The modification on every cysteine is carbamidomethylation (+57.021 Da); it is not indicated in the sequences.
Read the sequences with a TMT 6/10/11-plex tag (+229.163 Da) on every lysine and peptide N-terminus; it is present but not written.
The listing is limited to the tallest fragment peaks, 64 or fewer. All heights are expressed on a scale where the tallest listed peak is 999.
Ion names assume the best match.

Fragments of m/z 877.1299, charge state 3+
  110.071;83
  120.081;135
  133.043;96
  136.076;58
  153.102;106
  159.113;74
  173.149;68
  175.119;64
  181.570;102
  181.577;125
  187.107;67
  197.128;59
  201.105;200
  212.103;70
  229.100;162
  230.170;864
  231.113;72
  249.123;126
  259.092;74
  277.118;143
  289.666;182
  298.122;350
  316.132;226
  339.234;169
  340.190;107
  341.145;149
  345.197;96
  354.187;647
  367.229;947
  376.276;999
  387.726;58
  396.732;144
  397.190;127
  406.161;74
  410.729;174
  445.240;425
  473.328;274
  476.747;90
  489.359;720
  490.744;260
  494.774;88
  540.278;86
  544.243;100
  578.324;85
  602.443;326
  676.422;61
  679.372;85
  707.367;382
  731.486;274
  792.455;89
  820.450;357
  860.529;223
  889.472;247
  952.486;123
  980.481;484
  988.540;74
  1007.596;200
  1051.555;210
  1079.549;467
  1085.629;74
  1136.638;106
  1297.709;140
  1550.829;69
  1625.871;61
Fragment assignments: immonium H at 110.071 | immonium F at 120.081 | immonium C(cam) at 133.043 | int. SV-CO at 159.113 | int. SV at 187.107 | int. VP at 197.128 | int. PM-CO at 201.105 | int. PN at 212.103 | int. PM at 229.100 | cleaved tag at 230.170 | int. EF-CO at 249.123 | int. EE at 259.092 | int. EF at 277.118 | b3++ at 289.666 | int. PMS-H2O at 298.122 | int. PMS at 316.132 | a1 at 339.234 | int. PNE at 341.145 | b4++ at 354.187 | b1 at 367.229 | y1 at 376.276 | int. EFE at 406.161 | b5++ at 410.729 | y2 at 489.359 | b6++ at 490.744 | b7++ at 540.278 | int. PMSVE at 544.243 | b3 at 578.324 | y3 at 602.443 | a4 at 679.372 | b4 at 707.367 | y4 at 731.486 | a5 at 792.455 | b5 at 820.450 | y5 at 860.529 | a6 at 952.486 | b6 at 980.481 | y6 at 1007.596 | a7 at 1051.555 | b7 at 1079.549 | y7 at 1136.638 | y11 at 1550.829
Peptide call: HPNEICVPMSVEFEELLK [0.99]
Molecular formula: C112[13C]8H191N25[15N]2O34S2
Precursor error: -0.7 ppm
Residues the ladder does not order: P2-N3, P8-V11

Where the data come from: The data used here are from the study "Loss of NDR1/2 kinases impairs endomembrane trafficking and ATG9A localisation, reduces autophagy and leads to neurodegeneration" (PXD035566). The sample under study is from Mus musculus. The sample: strain: C57BL/6J background; material: hippocampus; time: postnatal day 20; extract: total proteome (phospho-enrichment flow-through), high-pH reversed-phase fraction; tmt mix: 5 control and 5 Ndr1/2 double knockout hippocampi; fraction: high-pH fraction 4. The protease here was trypsin. These are HCD spectra acquired on Orbitrap Eclipse.